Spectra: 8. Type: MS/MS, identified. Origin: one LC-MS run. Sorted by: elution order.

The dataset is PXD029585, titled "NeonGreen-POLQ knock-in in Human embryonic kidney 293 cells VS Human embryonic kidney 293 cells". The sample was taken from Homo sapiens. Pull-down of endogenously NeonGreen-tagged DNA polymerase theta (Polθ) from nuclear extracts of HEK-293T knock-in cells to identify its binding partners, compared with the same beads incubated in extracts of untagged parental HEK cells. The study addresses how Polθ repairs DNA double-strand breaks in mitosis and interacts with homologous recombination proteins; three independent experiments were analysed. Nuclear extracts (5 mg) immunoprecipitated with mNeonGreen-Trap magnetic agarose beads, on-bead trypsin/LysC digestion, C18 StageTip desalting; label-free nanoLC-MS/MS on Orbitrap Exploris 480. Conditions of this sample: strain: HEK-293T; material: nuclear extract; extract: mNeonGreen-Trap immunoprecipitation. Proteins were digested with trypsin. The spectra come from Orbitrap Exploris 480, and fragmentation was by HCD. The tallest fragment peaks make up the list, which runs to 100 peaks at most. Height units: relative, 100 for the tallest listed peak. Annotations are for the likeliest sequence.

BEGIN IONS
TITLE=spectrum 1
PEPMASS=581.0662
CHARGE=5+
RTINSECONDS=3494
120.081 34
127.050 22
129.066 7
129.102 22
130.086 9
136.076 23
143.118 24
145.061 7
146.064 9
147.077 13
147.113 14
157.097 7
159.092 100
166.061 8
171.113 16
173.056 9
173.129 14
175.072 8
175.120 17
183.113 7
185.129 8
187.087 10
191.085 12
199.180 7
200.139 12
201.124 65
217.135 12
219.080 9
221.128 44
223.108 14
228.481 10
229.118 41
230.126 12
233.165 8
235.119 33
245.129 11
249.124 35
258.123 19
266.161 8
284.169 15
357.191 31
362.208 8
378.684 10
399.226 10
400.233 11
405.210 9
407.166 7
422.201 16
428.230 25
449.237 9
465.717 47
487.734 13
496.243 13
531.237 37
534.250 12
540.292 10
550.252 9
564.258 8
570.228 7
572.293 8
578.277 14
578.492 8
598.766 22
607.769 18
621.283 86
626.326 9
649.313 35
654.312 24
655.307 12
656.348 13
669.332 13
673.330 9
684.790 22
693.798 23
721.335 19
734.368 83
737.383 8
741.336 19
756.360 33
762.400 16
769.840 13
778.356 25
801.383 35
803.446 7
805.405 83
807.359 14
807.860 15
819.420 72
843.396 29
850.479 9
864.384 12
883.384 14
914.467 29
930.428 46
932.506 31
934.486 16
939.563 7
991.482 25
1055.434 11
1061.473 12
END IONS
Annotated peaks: 147.11 [y1] | 284.17 [y2] | 540.29 [y4] | 669.33 [y5] | 756.36 [y6] | 378.68 [y6^2+] | 843.40 [y7] | 422.20 [y7^2+] | 930.43 [y8] | 465.72 [y8^2+] | 1061.47 [y9] | 531.24 [y9^2+] | 173.06 [b2] | 407.17 [b4] | 570.23 [b5] | 1055.43 [b9] | 693.80 [b12^2+] | 807.36 [b14^2+] | 864.38 [b15^2+] | 129.10 [y1-H2O] | 130.09 [y1-NH3] | 266.16 [y2-H2O] | 684.79 [b12-H2O^2+] | 741.34 [b13-H2O^2+] | 145.06 [a2] | 673.33 [internal PFSINN] | 120.08 [imm. F] | 136.08 [imm. Y] | 807.86 [b14^2+ 13C]
Interpretation: GDPHYSFNHPFSINNLMSSSEQQHK
Estimated probability: 99%
Molecular formula: C126H181N37O41S
Precursor mass error: +0.3 ppm
Organism: Homo sapiens
Observed mass: 2900.295 Da
Stretches of unproven order: G1-D2, P3-H4, S6-H9, P10-S12, I13-N14
Probably co-isolated: DIIGLAETGSGK (2+), giving 229.12 [b2] | 399.23 [b4] | 449.24 [y5] | 578.28 [y6] | 649.31 [y7] | 762.40 [y8] | 819.42 [y9] | 932.51 [y10]

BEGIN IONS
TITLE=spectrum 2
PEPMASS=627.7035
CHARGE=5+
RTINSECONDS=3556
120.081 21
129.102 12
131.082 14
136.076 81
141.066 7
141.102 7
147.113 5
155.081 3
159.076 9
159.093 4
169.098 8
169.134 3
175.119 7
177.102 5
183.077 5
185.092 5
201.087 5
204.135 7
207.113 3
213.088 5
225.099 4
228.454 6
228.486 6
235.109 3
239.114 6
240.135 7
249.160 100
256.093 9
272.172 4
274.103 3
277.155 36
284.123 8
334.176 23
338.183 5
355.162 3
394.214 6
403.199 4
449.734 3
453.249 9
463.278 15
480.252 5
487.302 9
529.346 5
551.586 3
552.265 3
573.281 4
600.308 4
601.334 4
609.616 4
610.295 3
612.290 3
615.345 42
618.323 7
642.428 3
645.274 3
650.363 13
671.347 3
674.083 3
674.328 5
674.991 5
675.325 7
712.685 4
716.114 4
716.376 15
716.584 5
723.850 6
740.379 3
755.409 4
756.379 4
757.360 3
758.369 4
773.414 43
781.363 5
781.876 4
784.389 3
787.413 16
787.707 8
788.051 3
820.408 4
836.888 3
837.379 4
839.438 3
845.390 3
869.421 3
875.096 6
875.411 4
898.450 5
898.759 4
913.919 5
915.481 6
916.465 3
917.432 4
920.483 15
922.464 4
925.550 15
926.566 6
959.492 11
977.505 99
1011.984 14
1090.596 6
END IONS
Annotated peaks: 175.12 [y1] | 487.30 [y5] | 650.36 [y6] | 787.41 [y7] | 394.21 [y7^2+] | 915.48 [y8] | 723.85 [y14^2+] | 781.36 [y15^2+] | 845.39 [y16^2+] | 913.92 [y17^2+] | 609.62 [y17^3+] | 1011.98 [y19^2+] | 674.99 [y19^3+] | 712.69 [y20^3+] | 758.37 [y21^3+] | 820.41 [y23^3+] | 159.08 [b2] | 274.10 [b3] | 449.73 [y8-NH3^2+] | 141.07 [b2-H2O] | 256.09 [b3-H2O] | 131.08 [a2] | 240.14 [internal PAA] | 284.12 [internal DPA] | 338.18 [internal SHL] | 355.16 [internal DPAA] | 403.20 [internal PAAY] | 136.08 [imm. Y] | 675.33 [y19^3+ 13C]
Interpretation: ASDPAAYVSHLPVHQDGSCNGLQHYAALGR
Estimated probability: 99%
Molecular formula: C135H204N42O43S
Precursor mass error: +0.7 ppm
Organism: Homo sapiens
Observed mass: 3133.481 Da
Stretches of unproven order: A1-S2, P4-Y7, V8-S9, P12-V13, G17-L22, A26-G29
Probably co-isolated: YLGFGTPSNLGK (2+), giving 147.11 [y1] | 204.14 [y2] | 277.16 [b2] | 334.18 [b3] | 615.35 [y6] | 773.41 [y8] | 920.48 [y9] | 977.51 [y10] | 1090.60 [y11]

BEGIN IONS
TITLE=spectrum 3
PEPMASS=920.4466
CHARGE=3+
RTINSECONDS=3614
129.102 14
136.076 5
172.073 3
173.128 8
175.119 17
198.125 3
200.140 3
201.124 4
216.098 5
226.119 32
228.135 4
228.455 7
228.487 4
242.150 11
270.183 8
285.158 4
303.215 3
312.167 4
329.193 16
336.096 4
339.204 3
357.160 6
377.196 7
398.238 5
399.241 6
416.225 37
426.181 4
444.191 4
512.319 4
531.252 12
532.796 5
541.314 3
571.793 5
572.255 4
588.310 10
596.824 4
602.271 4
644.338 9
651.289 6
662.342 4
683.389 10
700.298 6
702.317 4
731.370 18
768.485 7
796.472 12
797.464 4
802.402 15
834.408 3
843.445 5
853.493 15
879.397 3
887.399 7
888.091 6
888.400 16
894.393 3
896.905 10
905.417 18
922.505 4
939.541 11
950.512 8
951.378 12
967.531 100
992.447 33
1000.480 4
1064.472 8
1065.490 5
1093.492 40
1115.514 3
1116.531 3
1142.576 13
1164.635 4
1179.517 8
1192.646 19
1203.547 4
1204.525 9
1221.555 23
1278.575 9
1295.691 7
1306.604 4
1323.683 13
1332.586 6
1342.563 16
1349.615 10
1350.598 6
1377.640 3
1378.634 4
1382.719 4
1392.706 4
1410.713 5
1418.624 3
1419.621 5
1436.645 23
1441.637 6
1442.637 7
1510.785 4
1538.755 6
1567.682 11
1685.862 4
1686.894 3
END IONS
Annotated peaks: 175.12 [y1] | 329.19 [y3] | 416.23 [y4] | 531.25 [y5] | 644.34 [y6] | 731.37 [y7] | 802.40 [y8] | 905.42 [y9] | 992.45 [y10] | 1093.49 [y11] | 1221.56 [y12] | 1349.62 [y13] | 1436.65 [y14] | 1567.68 [y15] | 896.91 [y17^2+] | 512.32 [b4] | 683.39 [b6] | 796.47 [b7] | 853.49 [b8] | 967.53 [b9] | 532.80 [b10^2+] | 1192.65 [b11] | 596.82 [b11^2+] | 1323.68 [b12] | 662.34 [b12^2+] | 1410.71 [b13] | 312.17 [y3-NH3] | 887.40 [y9-H2O] | 1203.55 [y12-H2O] | 1204.53 [y12-NH3] | 602.27 [y12-H2O^2+] | 1332.59 [y13-NH3] | 1418.62 [y14-H2O] | 1419.62 [y14-NH3] | 1115.51 [y22-H2O^2+] | 950.51 [b9-NH3] | 588.31 [b11-NH3^2+] | 1392.71 [b13-H2O] | 939.54 [a9] | 1295.69 [a12] | 1382.72 [a13] | 172.07 [internal GN] | 173.13 [internal SL-CO] | 198.13 [internal PQ-CO] | 200.14 [internal NL-CO] | 201.12 [internal SL] | 216.10 [internal SQ] | 226.12 [internal PQ] | 228.14 [internal NL] | 285.16 [internal LGN] | 357.16 [internal PQM] | 444.19 [internal PQMS]
Interpretation: RLELGNLGNPQMSQQTSCASLDSPGR
Estimated probability: 99%
Molecular formula: C111H187N37O41S2
Precursor mass error: +1.9 ppm
Organism: Homo sapiens
Observed mass: 2758.318 Da
Stretches of unproven order: R1-L4, G5-N6, P24-G25
Probably co-isolated: GVIQVYDLGQDGQGM(ox)SR (2+), giving 270.18 [b3] | 398.24 [b4] | 651.29 [y6] | 1342.56 [y12] | 1441.64 [y13]

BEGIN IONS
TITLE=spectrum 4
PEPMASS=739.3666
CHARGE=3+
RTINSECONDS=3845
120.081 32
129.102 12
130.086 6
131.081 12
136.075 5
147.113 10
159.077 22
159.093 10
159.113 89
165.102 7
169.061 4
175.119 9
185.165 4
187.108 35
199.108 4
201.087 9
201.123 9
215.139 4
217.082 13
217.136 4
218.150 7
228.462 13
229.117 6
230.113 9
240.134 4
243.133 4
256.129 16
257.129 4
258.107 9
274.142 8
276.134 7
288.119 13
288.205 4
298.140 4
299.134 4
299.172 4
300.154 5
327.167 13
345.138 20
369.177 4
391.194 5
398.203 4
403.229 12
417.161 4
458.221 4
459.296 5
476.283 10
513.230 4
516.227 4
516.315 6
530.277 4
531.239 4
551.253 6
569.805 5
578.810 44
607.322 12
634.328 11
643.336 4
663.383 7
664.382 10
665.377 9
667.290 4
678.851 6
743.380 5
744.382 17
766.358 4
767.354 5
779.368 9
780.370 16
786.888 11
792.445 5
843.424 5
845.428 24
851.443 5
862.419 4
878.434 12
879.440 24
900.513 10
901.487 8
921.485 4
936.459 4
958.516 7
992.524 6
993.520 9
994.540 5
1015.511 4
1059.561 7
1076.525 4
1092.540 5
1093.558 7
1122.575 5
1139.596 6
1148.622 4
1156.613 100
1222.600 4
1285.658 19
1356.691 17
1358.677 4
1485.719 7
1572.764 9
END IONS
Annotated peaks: 175.12 [y1] | 476.28 [y4] | 607.32 [y5] | 744.38 [y6] | 845.43 [y7] | 958.52 [y8] | 1059.56 [y9] | 530.28 [y9^2+] | 1156.61 [y10] | 578.81 [y10^2+] | 1285.66 [y11] | 643.34 [y11^2+] | 1356.69 [y12] | 678.85 [y12^2+] | 1485.72 [y13] | 743.38 [y13^2+] | 1572.76 [y14] | 786.89 [y14^2+] | 843.42 [y15^2+] | 936.46 [y17^2+] | 187.11 [b2] | 274.14 [b3] | 531.24 [b6] | 1139.60 [y10-NH3] | 569.81 [y10-H2O^2+] | 634.33 [y11-H2O^2+] | 256.13 [b3-H2O] | 327.17 [b4-H2O] | 398.20 [b5-H2O] | 513.23 [b6-H2O] | 159.11 [a2] | 131.08 [internal SA-CO] | 159.08 [internal SA] | 199.11 [internal PT] | 201.09 [internal EA] | 201.12 [internal LS] | 215.14 [internal TL] | 217.08 [internal SE] | 229.12 [internal DL] | 230.11 [internal SAA] | 258.11 [internal AAD] | 288.12 [internal SEA] | 298.14 [internal AEP] | 300.15 [internal ADL] | 345.14 [internal SAAD] | 417.16 [internal SEAE]
Interpretation: SVSAADLSEAEPTLTHMSITR
Estimated probability: 99%
Molecular formula: C92H154N26O35S
Precursor mass error: -0.5 ppm
Organism: Homo sapiens
Observed mass: 2215.078 Da
Stretches of unproven order: S1-V2, A5-D6, S18-T20

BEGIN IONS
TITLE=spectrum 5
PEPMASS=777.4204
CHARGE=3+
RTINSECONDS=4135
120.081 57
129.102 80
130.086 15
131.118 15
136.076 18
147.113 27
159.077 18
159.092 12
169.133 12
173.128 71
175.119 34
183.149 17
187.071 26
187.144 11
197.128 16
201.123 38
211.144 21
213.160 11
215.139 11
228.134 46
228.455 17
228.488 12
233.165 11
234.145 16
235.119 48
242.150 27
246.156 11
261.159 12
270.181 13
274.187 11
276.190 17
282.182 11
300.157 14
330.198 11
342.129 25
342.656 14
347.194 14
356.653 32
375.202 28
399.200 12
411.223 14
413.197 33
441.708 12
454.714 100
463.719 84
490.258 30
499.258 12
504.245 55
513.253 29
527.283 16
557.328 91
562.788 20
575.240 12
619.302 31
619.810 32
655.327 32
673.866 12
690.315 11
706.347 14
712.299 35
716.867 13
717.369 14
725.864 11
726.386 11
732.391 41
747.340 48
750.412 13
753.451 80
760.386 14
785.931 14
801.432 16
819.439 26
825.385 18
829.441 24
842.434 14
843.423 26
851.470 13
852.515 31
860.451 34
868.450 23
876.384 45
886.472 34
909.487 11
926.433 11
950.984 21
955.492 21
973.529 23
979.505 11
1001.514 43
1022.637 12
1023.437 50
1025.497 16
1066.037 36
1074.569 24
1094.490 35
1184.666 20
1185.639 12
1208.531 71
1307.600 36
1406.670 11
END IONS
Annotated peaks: 147.11 [y1] | 347.19 [y3] | 557.33 [y5] | 753.45 [y7] | 852.52 [y8] | 1022.64 [y10] | 235.12 [b2] | 706.35 [b6] | 819.44 [b7] | 129.10 [y1-H2O] | 130.09 [y1-NH3] | 330.20 [b3-H2O] | 801.43 [b7-H2O]
Interpretation: HPLTQELKECEGIVPVPLAEK
Estimated probability: 90%
Molecular formula: C104H172N26O32S
Precursor mass error: +1.8 ppm
Organism: Homo sapiens
Observed mass: 2329.239 Da
Stretches of unproven order: H1-P2, L3-E6, K8-E11, G12-I13, P15-V16, P17-L18, A19-E20
Probably co-isolated: DTRSDHLTVVNAFEGWEEAR (3+), giving 175.12 [y1] | 246.16 [y2] | 375.20 [y3] | 504.25 [y4] | 575.24 [b5] | 712.30 [b6] | 747.34 [y6] | 825.39 [b7] | 876.38 [y7] | 926.43 [b8] | 1025.50 [b9] | 1094.49 [y9] | 1208.53 [y10] | 1307.60 [y11] | 1406.67 [y12]

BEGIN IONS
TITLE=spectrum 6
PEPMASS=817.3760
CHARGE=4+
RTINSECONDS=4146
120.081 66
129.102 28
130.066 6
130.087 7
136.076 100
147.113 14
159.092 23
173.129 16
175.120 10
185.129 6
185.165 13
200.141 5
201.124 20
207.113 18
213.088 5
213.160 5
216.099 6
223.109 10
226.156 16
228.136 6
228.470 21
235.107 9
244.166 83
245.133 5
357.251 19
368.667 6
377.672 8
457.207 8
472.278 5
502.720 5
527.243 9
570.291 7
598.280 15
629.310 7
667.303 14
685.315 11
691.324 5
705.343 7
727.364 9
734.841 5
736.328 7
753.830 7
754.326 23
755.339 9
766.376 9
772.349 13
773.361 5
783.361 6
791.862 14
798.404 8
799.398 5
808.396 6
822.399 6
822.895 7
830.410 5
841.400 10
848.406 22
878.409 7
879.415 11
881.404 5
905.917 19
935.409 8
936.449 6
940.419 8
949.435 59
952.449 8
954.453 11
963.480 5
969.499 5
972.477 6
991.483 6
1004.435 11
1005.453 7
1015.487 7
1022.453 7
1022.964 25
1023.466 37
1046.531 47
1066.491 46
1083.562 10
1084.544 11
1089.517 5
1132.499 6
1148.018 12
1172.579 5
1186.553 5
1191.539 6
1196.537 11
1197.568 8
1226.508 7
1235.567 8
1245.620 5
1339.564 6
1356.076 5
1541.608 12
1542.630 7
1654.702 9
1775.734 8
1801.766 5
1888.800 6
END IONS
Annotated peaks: 147.11 [y1] | 244.17 [y2] | 357.25 [y3] | 472.28 [y4] | 766.38 [y6] | 881.40 [y7] | 952.45 [y8] | 691.32 [y12^2+] | 734.84 [y13^2+] | 791.86 [y14^2+] | 848.41 [y15^2+] | 905.92 [y16^2+] | 949.44 [y17^2+] | 1022.96 [y18^2+] | 1066.49 [y19^2+] | 1148.02 [y20^2+] | 1191.54 [y21^2+] | 201.12 [b2] | 727.36 [b8] | 798.40 [b9] | 972.48 [b11] | 129.10 [y1-H2O] | 130.09 [y1-NH3] | 226.16 [y2-H2O] | 935.41 [y8-NH3] | 940.42 [y17-H2O^2+] | 954.45 [b11-H2O] | 173.13 [a2] | 200.14 [internal LN-CO] | 207.11 [internal SF-CO] | 228.14 [internal LN] | 235.11 [internal SF] | 120.08 [imm. F] | 136.08 [imm. Y] | 1023.47 [y18^2+ 13C]
Interpretation: LSPPSSSAASSYSFSDLNSTRGDADMYDLPK
Estimated probability: 99%
Molecular formula: C139H212N36O53S
Precursor mass error: +0.8 ppm
Organism: Homo sapiens
Observed mass: 3265.475 Da
Stretches of unproven order: L1-S2, P3-A8, T20-D23, M26-Y27

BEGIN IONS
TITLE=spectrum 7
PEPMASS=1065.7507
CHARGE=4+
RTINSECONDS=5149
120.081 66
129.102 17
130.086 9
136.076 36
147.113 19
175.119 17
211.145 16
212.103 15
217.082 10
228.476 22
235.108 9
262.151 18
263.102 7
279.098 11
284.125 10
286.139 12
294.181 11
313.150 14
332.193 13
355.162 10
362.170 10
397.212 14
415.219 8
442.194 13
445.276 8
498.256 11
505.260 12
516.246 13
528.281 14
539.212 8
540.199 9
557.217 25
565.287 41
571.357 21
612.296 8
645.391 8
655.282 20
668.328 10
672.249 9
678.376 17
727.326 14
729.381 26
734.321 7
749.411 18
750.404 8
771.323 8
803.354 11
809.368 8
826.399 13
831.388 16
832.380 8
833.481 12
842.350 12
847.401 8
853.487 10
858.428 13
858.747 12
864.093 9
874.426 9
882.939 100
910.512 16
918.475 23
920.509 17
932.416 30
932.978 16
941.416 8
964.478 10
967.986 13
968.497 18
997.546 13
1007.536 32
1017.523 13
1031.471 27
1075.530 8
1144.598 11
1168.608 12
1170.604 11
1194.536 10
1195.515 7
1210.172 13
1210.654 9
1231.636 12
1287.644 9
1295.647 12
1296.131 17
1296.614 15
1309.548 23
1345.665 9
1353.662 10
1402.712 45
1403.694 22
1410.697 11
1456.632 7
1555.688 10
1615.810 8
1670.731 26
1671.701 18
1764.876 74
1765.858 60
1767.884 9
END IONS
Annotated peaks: 147.11 [y1] | 294.18 [y2] | 528.28 [y4] | 918.48 [y8] | 1168.61 [y10] | 1410.70 [y13] | 1764.88 [y16] | 882.94 [y16^2+] | 967.99 [y18^2+] | 1017.52 [y19^2+] | 1295.65 [y24^2+] | 864.09 [y24^3+] | 217.08 [b2] | 803.35 [b7] | 1031.47 [b9] | 516.25 [b9^2+] | 1194.54 [b10] | 1309.55 [b11] | 655.28 [b11^2+] | 1456.63 [b12] | 1555.69 [b13] | 1670.73 [b14] | 941.42 [b16^2+] | 129.10 [y1-H2O] | 130.09 [y1-NH3] | 874.43 [y16-NH3^2+] | 932.42 [b16-H2O^2+] | 286.14 [internal DVA] | 313.15 [internal PNT] | 355.16 [internal PEQ] | 362.17 [internal DFV] | 397.21 [internal AVPE] | 442.19 [internal PNTE] | 557.22 [internal PNTED] | 120.08 [imm. F] | 136.08 [imm. Y]
Interpretation: TDSQKDQEVYDFVDPNTEDVAVPEQGNAHIGSFVSFFK
Estimated probability: 90%
Molecular formula: C189H275N47O66
Precursor mass error: +3.0 ppm
Organism: Homo sapiens
Observed mass: 4258.974 Da
Stretches of unproven order: T1-D2, S3-Q7, E8-V9, P15-N16, T17-D19, A21-V22, P23-Q25, G26-A28, H29-I30, G31-V34, S35-F36

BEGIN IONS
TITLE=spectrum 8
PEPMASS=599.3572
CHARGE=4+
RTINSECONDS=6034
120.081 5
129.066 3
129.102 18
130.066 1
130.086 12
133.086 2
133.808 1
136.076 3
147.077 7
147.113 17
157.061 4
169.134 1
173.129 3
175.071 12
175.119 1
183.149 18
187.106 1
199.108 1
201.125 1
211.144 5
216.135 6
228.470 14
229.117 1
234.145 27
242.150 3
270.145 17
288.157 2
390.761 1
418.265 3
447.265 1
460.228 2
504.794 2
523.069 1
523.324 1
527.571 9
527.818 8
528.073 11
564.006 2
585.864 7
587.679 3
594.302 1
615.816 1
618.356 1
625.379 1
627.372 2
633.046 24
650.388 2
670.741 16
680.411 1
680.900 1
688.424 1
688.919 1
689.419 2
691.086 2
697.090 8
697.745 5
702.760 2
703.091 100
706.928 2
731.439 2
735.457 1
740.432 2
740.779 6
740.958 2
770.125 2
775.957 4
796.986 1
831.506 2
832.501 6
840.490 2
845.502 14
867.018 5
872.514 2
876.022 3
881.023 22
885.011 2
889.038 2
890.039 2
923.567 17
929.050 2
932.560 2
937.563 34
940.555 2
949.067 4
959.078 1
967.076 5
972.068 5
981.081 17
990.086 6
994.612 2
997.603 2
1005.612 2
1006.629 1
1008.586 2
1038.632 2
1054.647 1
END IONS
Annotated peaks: 147.11 [y1] | 234.15 [y2] | 418.27 [y4] | 585.86 [y11^2+] | 650.39 [y12^2+] | 706.93 [y13^2+] | 949.07 [y17^2+] | 633.05 [y17^3+] | 1005.61 [y18^2+] | 670.74 [y18^3+] | 703.09 [y19^3+] | 527.57 [y19^4+] | 175.07 [b2] | 288.16 [b3] | 832.50 [b15^2+] | 889.04 [b16^2+] | 129.10 [y1-H2O] | 130.09 [y1-NH3] | 216.14 [y2-H2O] | 201.13 [y4-NH3^2+] | 840.49 [y15-NH3^2+] | 940.56 [y17-NH3^2+] | 157.06 [b2-H2O] | 270.15 [b3-H2O] | 147.08 [a2] | 183.15 [internal IP-CO] | 211.14 [internal IP] | 242.15 [internal QL] | 527.82 [y19^4+ 13C] | 528.07 [y19^4+ 13C2]
Interpretation: SSIPITVRQLEAIVRIAEALSK
Estimated probability: 99%
Molecular formula: C106H188N30O32
Precursor mass error: -0.4 ppm
Organism: Homo sapiens
Observed mass: 2393.400 Da
Stretches of unproven order: T6-Q9, A12-R15, A17-E18, A19-L20